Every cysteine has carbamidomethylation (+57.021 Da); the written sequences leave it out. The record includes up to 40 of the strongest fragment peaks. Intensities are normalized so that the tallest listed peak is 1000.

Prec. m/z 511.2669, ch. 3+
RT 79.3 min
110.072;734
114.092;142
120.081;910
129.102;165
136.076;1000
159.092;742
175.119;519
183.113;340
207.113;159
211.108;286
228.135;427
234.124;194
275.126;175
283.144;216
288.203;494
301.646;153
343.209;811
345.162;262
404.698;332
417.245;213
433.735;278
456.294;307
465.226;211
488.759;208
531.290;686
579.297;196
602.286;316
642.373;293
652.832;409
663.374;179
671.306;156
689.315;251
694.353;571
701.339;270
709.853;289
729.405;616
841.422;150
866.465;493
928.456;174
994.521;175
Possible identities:
1) LNFYQHSWLPAR (prob. 99%)
PTMs: none; Cleavages seen: 10 of 11; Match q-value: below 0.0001; Source protein: MYG1 exonuclease (Myg1, Q9JK81); Protein positions: 231-242; Organism: Mus musculus; Measured neutral mass: 1530.779 Da; Residues the ladder does not order: P10-A11
Labelled peaks: 110.072 imm(H), 120.081 imm(F), 136.076 imm(Y), 159.092 imm(W), 175.119 y1+, 211.108 b2-NH3+, 228.135 b2+, 343.209 y3+, 433.735 y7++, 456.294 y4+, 488.759 y8-H2O++, 579.297 y9++, 642.373 y5+, 652.832 y10++, 701.339 y11-NH3++, 709.853 y11++, 729.405 y6+, 866.465 y7+, 994.521 y8+

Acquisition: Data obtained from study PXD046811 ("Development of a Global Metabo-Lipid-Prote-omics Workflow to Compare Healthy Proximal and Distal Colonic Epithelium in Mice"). Source organism: Mus musculus. Experimental condition: genotype: wild type; health: healthy. Protease for the digest: trypsin. Note that the data were acquired on Q Exactive HF-X with HCD fragmentation.